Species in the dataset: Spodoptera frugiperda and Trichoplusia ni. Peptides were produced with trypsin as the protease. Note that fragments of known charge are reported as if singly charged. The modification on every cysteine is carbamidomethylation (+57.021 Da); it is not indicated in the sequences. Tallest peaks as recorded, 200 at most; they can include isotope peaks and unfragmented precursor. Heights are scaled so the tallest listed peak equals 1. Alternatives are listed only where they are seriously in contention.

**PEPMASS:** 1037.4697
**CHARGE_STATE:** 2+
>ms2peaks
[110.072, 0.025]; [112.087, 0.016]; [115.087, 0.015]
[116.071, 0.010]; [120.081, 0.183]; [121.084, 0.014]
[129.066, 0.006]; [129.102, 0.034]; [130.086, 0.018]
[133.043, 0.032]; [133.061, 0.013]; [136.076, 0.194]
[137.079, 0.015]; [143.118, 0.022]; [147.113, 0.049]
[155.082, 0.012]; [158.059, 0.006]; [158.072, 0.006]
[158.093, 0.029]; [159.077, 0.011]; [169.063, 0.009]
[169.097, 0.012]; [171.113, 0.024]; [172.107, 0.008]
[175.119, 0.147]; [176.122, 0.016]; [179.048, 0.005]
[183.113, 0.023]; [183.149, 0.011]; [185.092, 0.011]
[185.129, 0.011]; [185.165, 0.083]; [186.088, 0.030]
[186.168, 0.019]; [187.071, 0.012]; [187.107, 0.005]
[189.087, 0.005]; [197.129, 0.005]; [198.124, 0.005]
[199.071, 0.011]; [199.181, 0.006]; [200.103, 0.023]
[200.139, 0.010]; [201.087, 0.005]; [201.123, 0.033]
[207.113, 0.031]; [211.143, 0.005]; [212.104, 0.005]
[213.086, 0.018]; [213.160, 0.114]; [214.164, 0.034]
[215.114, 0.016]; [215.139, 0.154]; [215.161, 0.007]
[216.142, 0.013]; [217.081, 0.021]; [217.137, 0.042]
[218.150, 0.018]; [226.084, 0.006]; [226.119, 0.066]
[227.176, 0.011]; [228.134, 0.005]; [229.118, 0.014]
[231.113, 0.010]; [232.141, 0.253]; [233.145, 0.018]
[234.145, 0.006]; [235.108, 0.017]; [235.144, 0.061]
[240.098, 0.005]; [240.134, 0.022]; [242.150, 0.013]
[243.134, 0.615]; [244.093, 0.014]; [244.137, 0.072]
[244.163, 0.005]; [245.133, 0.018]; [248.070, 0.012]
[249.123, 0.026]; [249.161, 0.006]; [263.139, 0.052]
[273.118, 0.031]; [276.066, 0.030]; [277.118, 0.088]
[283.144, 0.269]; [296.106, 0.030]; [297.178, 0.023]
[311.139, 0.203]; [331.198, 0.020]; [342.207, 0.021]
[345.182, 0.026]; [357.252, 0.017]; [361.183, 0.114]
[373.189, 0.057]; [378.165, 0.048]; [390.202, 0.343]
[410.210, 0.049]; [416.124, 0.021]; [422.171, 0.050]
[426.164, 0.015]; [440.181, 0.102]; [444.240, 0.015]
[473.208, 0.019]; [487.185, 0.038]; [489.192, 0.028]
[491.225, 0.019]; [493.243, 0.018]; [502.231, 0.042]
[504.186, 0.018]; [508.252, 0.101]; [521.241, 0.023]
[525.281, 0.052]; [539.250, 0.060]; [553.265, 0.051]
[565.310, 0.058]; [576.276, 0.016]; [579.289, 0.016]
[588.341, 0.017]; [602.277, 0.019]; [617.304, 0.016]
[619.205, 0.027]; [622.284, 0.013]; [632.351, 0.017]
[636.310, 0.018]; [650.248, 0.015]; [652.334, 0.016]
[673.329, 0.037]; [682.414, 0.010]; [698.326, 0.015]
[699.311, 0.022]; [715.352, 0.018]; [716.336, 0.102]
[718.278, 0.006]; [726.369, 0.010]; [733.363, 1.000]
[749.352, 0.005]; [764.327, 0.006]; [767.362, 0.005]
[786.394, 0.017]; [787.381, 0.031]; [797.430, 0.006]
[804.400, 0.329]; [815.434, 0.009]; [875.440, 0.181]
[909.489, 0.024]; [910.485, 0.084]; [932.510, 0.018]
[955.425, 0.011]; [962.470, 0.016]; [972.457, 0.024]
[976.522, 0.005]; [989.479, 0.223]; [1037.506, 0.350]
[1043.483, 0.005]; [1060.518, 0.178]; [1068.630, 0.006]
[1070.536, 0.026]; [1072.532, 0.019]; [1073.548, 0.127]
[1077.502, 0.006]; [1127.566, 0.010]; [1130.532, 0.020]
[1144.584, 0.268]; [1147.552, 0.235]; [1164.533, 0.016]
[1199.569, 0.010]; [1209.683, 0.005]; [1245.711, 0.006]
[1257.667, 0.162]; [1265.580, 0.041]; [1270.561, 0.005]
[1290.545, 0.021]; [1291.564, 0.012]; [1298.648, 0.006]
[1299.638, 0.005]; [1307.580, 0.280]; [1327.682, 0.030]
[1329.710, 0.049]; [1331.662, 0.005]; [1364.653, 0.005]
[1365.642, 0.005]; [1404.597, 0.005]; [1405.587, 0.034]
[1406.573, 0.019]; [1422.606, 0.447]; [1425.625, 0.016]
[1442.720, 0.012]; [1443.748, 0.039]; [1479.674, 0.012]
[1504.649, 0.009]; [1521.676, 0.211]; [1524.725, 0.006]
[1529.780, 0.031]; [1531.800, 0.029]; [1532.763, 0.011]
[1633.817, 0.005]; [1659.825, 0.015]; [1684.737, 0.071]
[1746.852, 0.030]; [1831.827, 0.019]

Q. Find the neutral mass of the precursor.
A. By the relation M = (m/z − 1.00728) × 2, M is 2072.925 Da.

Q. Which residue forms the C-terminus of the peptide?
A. It is arginine (R).

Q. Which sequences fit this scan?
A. IEFYVDCSANAAPQFEGR - 99%

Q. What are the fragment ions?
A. 175.119 is y1, 232.141 is y2, 361.183 is y3, 508.252 is y4, 636.310 is y5, 733.363 is y6, 804.400 is y7, 875.440 is y8, 989.479 is y9, 1060.518 is y10, 1147.552 is y11, 1307.580 is y12, 1422.606 is y13, 1521.676 is y14, 1684.737 is y15, 243.134 is b2, 390.202 is b3, 553.265 is b4, 652.334 is b5, 767.362 is b6, 158.093 is y1-NH3, 215.114 is y2-NH3, 491.225 is y4-NH3, 715.352 is y6-H2O, 716.336 is y6-NH3, 786.394 is y7-H2O, 972.457 is y9-NH3, 1043.483 is y10-NH3, 1130.532 is y11-NH3, 1290.545 is y12-NH3, 1404.597 is y13-H2O, 1405.587 is y13-NH3, 1504.649 is y14-NH3, 749.352 is b6-H2O, 215.139 is a2, 159.077 is internal SA, 169.097 is internal AP, 186.088 is internal AN, 187.071 is internal EG, 198.124 is internal PQ-CO, 226.119 is internal PQ, 235.144 is internal YV-CO, 240.134 is internal AAP, 248.070 is internal CS, 249.123 is internal EF-CO, 263.139 is internal YV, 273.118 is internal SAN, 276.066 is internal DC, 277.118 is internal EF, 283.144 is internal FY-CO, 311.139 is internal FY, 373.189 is internal PQF, 378.165 is internal YVD, 410.210 is internal FYV, 422.171 is internal EFY-H2O, 440.181 is internal EFY, 502.231 is internal PQFE, 539.250 is internal EFYV, 112.087 is imm. R-NH3, 120.081 is imm. F, 133.043 is imm. C(cam), 136.076 is imm. Y, 121.084 is imm. F M+1, 137.079 is imm. Y M+1, 176.122 is y1 M+1, 216.142 is a2 M+1, 233.145 is y2 M+1, 244.137 is b2 M+1

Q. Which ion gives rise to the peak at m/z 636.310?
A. That's y5 at m/z 636.310, in other words the last 5 residues (QFEGR), charge 1+.

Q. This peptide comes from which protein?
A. Ribosomal RNA-processing protein 42 (LOC118273322, A0A9R0DAE0, Spodoptera frugiperda), residues 79 to 96 (other genes whose proteins hold it: 1).

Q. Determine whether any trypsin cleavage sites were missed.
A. No missed cleavages.